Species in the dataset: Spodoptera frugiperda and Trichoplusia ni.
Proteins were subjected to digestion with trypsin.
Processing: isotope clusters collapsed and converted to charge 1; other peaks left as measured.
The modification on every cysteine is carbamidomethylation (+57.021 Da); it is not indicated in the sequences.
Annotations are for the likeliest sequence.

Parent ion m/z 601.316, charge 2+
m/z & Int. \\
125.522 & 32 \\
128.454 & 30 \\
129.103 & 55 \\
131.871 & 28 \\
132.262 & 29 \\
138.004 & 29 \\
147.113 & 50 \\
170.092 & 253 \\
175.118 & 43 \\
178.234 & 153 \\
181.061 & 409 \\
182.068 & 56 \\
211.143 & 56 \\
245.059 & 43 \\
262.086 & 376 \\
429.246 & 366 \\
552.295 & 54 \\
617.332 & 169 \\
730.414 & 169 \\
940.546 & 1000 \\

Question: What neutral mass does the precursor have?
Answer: Evaluating 2 × (m/z − 1.00728) gives 1200.617 Da.

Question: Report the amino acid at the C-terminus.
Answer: Residue: lysine (K).

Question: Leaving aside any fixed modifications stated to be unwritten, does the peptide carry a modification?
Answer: Yes, the peptide has oxidation on M2.

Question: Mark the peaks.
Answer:
- 147.113: y1
- 429.246: y4
- 617.332: y6
- 730.414: y7
- 940.546: y9
- 262.086: b2
- 129.103: y1-H2O
- 245.059: b2-NH3
- 211.143: internal PL

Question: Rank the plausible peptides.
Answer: NM(+15.99)PLITSPANK (very high, 99%)